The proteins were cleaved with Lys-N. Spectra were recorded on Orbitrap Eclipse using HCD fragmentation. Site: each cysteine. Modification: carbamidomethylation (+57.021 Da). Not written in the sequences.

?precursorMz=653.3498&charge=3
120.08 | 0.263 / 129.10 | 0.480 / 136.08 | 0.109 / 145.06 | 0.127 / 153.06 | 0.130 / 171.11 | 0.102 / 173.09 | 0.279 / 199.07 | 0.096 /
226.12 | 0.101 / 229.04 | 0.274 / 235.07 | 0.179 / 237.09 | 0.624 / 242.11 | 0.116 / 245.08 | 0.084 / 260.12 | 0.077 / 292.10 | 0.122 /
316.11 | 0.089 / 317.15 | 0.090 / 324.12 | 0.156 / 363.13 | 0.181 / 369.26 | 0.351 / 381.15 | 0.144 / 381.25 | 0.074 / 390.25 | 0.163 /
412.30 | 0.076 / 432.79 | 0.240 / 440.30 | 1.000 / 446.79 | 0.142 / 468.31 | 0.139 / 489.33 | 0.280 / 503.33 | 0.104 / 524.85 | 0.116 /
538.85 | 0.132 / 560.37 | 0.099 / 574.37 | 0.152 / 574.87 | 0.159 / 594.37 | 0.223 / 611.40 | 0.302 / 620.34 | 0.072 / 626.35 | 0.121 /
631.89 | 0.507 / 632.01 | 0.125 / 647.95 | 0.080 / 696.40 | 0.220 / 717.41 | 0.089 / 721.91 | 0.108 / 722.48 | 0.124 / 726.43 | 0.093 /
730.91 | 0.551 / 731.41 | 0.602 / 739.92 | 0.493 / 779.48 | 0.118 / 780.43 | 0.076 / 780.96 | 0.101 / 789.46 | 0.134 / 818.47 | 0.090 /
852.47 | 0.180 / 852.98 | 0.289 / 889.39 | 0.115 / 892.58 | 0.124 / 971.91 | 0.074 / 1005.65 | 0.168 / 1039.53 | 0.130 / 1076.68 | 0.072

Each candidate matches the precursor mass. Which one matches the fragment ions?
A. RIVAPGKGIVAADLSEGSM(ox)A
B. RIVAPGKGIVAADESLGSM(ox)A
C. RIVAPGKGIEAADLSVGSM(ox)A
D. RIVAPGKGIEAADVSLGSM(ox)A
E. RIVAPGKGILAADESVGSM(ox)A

E.

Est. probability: 99%
Matched peaks:
145.06: GS internal
171.11: VA internal
173.09: y2-CH4SO
226.12: APG internal
235.07: SM(ox) internal
237.09: y2
245.08: DE internal
260.12: y3-CH4SO
292.10: GSM(ox) internal
317.15: y4-CH4SO
324.12: y3
363.13: y4-H2O
369.26: b3
381.15: y4
381.25: b8-H2O++
390.25: b8++
412.30: a4
440.30: b4
446.79: b9++
503.33: b10++
538.85: b11++
574.37: b12++
574.87: b12++ M+1
594.37: b6
631.89: b13++
696.40: b14++
722.48: b7
730.91: b15-H2O++
731.41: b15-NH3++
739.92: b15++
779.48: b8
780.96: b16-NH3++
789.46: b16++
852.47: b18-H2O++
852.98: b18-NH3++
889.39: y10-CH4SO
892.58: b9
1005.65: b10
1076.68: b11